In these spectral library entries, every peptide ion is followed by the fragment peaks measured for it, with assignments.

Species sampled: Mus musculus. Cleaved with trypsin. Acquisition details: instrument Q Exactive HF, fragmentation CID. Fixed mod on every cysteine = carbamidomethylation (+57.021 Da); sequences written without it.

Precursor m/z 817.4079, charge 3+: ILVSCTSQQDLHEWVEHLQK
227.171 5
227.178 4 b2
444.151 2
476.239 3
525.312 4 y4
546.194 3
564.260 5
614.308 2
620.974 3
628.273 10
660.347 4
685.289 5
691.375 3
699.363 3
733.419 4
748.915 5
753.428 5 y6
770.047 4
773.386 3
778.381 6
798.398 3
806.446 3
810.382 4
834.948 3
866.104 3
866.770 6
887.895 2
888.964 2
904.460 4
916.411 4
939.506 4 y7
969.429 3
999.464 5
1005.505 3
1010.469 3 y16-H2O^2
1020.451 4
1048.558 5
1113.062 7
1117.513 3
1205.610 4 y9
1522.628 4
1632.788 45
1637.790 6
1776.861 10 y14
1805.795 6
1877.920 31 y15
2037.925 9
2037.954 35 y16
2090.951 4
2106.967 12 y17-H2O
2114.035 4
2120.008 3
2124.979 100 y17
2163.009 7
2205.030 14
2224.048 94 y18
2224.063 23
2304.084 5 b19
2337.129 21 y19
2346.106 5
2410.203 5
2432.179 8
2451.215 20
2453.091 12
Est. probability: 0.99

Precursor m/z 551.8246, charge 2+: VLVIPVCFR
213.160 4 b2
267.208 4
298.207 2
305.158 2 y2-NH3
312.228 11 b3
326.240 1
339.670 5 y5^2
357.157 4 PVC internal
397.315 1 a4
425.311 2 b4
465.195 1 y3-NH3
482.219 6 y3
581.286 5 y4
587.326 2
618.305 2
636.315 1
660.381 3
661.314 17 y5-NH3
678.339 100 y5
773.397 2
774.442 2
791.424 27 y6
799.481 1
890.495 30 y7
891.525 1
1003.588 2 y8
1004.578 3
Est. probability: 0.99

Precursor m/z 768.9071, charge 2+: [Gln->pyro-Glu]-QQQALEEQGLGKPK
240.097 4 b2
244.164 11 y2
279.110 3
316.112 3
351.131 7 b3-NH3
356.159 4
356.197 3
356.212 3
368.156 54 b3
369.180 3
378.148 3
383.244 3
411.196 3 a4
411.216 6
422.164 8 b4-NH3
429.284 6 y4
439.194 52 b4
442.227 3 QALE internal
442.895 4
463.052 2
469.239 4
472.235 2
484.288 6
494.269 3
500.232 3 LEEQ internal
507.251 3
552.281 22 b5
557.255 3
564.275 2
571.279 3
594.322 4
599.389 14 y6
612.329 7
628.293 3
645.821 3
649.857 6
650.367 3
681.318 16 b6
696.388 2
710.408 3 y7-NH3
710.449 2
713.385 3 y13^2
727.448 12 y7
743.363 3
748.409 2
795.445 5
801.316 4
809.360 4
838.477 3 y8-H2O
855.463 3
856.488 16 y8
877.449 3
950.527 3
965.569 8
967.510 3 y9-H2O
977.481 2
985.527 31 y9
1025.217 4
1025.986 4
1098.623 23 y10
1121.639 4
1169.659 16 y11
1518.784 17
1536.802 100 parent
Est. probability: 0.99

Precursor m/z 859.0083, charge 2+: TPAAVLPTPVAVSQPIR
270.146 2 b3
311.207 2
313.186 2 a4
339.201 4 QPI internal
341.182 15 b4
385.254 3 y3
412.255 7 a5
422.241 5 b5-H2O
436.254 1
440.250 39 b5
452.286 5 PAAVL internal
454.264 2 PVAVS internal
508.309 4
513.312 1 y4
525.341 9 a6
535.325 14 b6-H2O
536.299 1
553.336 55 b6
600.345 2 y5
650.388 2 b7
699.415 1 y6
733.426 2 b8-H2O
751.438 6 b8
770.455 3 y7
965.569 3
966.573 9 y9
1067.620 4 y10
1116.654 1
1164.677 55 y11
1166.707 2
1277.759 17 y12
1376.831 2 y13
1517.895 1
1615.948 2 y16
1698.995 4
1715.886 2
1716.821 8
1717.004 100 parent
Est. probability: 0.99